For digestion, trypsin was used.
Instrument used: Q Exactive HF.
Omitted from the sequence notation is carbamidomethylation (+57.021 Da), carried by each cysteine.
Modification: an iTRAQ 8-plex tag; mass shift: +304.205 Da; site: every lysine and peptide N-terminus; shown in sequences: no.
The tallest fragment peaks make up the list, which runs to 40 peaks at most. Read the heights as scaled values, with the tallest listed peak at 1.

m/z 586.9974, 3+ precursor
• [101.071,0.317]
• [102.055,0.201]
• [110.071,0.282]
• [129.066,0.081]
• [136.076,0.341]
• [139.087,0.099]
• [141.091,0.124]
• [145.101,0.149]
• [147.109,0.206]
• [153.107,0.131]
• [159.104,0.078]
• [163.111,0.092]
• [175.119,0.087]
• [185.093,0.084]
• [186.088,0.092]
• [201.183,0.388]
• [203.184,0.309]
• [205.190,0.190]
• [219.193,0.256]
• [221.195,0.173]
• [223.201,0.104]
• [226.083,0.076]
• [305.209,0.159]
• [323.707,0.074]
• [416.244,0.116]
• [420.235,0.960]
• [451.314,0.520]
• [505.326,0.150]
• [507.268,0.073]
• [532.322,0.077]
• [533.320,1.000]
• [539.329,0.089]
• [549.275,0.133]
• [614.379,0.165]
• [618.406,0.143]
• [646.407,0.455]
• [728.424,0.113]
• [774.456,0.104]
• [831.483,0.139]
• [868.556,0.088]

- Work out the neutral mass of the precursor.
  In daltons, 1757.970, from (m/z − 1.00728) × 3.

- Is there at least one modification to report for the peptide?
  No reportable modification.

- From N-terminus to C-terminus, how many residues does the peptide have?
  10 amino acid residues.

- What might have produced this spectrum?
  {"DLIQGAENYK": "99%"}

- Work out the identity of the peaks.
    101.071 imm. Q
  102.055 imm. E
  129.066 int. GA
  136.076 imm. Y
  186.088 int. QG
  305.209 cleaved tag
  420.235 b1
  451.314 y1
  505.326 a2
  533.320 b2
  614.379 y2
  618.406 a3
  646.407 b3
  728.424 y3
  774.456 b4
  831.483 b5

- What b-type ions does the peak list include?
  b1, b2, b3, b4 and b5.

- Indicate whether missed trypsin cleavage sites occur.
  Zero missed sites.